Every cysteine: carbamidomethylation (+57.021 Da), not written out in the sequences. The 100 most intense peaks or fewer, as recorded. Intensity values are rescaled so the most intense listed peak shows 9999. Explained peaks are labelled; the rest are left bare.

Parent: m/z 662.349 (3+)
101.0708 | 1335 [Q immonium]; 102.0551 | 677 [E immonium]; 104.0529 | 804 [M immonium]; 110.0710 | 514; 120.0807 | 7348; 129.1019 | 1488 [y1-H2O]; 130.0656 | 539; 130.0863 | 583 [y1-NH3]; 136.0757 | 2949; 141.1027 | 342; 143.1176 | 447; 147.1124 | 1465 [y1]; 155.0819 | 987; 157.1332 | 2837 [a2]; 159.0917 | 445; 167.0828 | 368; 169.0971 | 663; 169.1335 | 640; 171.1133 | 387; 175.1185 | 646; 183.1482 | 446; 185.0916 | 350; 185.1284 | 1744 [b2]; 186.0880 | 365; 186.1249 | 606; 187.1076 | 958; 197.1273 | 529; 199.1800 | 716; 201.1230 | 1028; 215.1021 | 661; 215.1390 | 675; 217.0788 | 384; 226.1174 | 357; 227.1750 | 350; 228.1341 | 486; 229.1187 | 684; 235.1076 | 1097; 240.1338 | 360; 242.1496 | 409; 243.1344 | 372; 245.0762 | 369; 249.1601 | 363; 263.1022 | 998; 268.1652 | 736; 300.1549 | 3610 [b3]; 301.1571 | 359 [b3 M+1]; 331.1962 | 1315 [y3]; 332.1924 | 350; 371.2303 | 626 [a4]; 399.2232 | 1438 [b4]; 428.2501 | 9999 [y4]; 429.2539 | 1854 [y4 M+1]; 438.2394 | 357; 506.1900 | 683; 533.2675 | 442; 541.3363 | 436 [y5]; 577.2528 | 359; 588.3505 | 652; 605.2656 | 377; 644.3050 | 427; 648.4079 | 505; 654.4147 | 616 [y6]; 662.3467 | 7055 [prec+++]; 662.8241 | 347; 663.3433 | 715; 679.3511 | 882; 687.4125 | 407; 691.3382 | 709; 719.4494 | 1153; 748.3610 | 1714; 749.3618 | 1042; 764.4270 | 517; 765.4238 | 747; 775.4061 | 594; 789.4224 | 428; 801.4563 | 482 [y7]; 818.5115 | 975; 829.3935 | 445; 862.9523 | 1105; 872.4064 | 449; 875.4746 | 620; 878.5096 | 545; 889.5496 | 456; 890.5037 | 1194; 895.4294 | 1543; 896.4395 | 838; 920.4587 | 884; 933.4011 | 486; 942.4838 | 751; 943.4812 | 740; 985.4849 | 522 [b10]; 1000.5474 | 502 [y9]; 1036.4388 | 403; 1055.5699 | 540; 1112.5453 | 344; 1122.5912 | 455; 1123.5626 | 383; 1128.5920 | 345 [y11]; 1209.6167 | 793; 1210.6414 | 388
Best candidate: AIDVIDETGAAQM(ox)LLPPSK
Confidence in the match: 99%
Chemical formula: C86H145N21O30S | Theoretical neutral mass: 1984.0187 Da | Explained intensity: 41% | Cleavages seen: 11 of 18 | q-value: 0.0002 | Measured neutral mass: 1984.025 Da | Order not shown by the fragments: A1-I2, I5-T8, G9-A10, A11-Q12, P17-S18

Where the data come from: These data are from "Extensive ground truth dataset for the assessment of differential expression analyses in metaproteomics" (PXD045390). enzyme=trypsin. Instrument: Orbitrap Exploris 480 (fragmentation by HCD).